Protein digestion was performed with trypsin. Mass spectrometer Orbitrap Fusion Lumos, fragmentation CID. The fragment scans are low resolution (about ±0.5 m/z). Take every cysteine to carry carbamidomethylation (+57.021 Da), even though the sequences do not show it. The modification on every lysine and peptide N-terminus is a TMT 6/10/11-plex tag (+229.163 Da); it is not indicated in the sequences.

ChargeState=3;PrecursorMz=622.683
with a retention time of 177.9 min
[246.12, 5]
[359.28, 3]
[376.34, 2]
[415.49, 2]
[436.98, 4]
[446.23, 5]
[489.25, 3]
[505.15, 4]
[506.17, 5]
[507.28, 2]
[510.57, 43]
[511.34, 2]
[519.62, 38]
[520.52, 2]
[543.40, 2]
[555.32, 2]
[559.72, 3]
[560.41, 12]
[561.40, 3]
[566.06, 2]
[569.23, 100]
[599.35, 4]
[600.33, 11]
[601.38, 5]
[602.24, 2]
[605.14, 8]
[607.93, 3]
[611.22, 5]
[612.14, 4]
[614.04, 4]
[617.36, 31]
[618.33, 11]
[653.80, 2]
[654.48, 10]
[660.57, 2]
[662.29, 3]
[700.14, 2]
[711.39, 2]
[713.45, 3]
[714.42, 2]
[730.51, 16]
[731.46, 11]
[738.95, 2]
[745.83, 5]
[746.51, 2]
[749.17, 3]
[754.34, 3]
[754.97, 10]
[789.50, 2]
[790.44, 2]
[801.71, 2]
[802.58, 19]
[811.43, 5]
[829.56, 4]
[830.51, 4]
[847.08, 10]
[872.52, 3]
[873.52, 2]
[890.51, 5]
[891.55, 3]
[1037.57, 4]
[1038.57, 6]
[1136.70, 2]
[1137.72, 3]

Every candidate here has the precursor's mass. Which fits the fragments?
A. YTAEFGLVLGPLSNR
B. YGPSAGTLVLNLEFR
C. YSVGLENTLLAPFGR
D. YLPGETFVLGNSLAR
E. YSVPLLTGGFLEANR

It is D, YLPGETFVLGNSLAR. Count the b and y ions that match: 2 for A, 3 for B, 3 for C, 15 for D and 4 for E.

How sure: 99%
Explained peaks:
- 569.23: b8++
- 510.57: b7-H2O++
- 519.62: b7++
- 617.36: y6+
- 730.51: y7+
- 560.41: y5+
- 618.33: y6+ M+1
- 600.33: y6-NH3+
- 601.38: y6-NH3+ M+1
- 246.12: y2+
- 446.23: y4+
- 890.51: b6+
- 829.56: y8+
- 1037.57: b7+
- 599.35: y6-H2O+
- 561.40: y5+ M+1
- 872.52: b6-H2O+
- 359.28: y3+
- 789.50: b5+
- 1136.70: b8+
- 660.57: b4+
- 790.44: b5+ M+1